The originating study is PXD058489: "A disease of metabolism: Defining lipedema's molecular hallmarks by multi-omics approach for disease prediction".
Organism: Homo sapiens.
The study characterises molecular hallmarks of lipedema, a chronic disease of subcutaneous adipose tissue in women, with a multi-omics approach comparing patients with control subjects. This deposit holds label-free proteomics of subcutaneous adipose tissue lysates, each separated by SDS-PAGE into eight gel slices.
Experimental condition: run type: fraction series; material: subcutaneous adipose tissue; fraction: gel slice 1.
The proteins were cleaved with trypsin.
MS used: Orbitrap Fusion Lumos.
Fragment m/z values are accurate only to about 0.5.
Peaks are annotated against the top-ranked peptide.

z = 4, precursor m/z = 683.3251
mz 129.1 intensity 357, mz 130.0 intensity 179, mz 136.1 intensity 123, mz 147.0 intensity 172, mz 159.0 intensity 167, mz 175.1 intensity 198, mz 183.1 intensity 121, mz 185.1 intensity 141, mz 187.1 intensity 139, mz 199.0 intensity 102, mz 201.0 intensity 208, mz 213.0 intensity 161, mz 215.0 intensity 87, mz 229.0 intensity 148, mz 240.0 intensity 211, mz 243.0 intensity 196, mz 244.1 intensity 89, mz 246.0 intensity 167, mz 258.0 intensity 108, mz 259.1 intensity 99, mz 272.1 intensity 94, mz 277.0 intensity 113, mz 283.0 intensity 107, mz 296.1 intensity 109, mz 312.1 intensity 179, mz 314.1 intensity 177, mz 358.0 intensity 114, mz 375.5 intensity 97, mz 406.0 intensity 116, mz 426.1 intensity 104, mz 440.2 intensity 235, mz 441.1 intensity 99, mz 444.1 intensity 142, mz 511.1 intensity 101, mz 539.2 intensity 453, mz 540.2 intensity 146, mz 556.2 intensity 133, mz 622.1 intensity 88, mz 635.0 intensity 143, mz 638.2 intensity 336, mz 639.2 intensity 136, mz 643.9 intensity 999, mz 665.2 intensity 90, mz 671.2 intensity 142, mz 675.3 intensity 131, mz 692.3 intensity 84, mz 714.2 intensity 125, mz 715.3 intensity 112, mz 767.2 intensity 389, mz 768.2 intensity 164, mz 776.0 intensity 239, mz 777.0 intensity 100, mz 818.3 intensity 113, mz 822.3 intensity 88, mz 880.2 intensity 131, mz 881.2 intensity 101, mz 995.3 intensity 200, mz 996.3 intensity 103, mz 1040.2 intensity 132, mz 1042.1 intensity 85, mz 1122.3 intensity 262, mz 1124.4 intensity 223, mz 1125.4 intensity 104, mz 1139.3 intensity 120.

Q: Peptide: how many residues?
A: The peptide has 22 residues.

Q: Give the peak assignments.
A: y1 +R (175.1), y2 +H (312.1), y3 +Q (440.2), y4 +V (539.2), y5 +V (638.2), y6 +E (767.2), y7 +L (880.2), y8 +D (995.3), y9 +E (1124.4), y13 2+ (776.0), b2 +EK (258.0), b3 +W (444.1), b2-H2O (240.0), b3-H2O (426.1), imm W (159.0), y4 13C (540.2), y5 13C (639.2), y6 13C (768.2), y8 13C (996.3), y9 13C (1125.4)

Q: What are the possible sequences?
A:
- EKWLAEM[Oxidation]EM[Oxidation]PDTLEDLEVVQHR - confident

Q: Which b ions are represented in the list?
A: b2 and b3.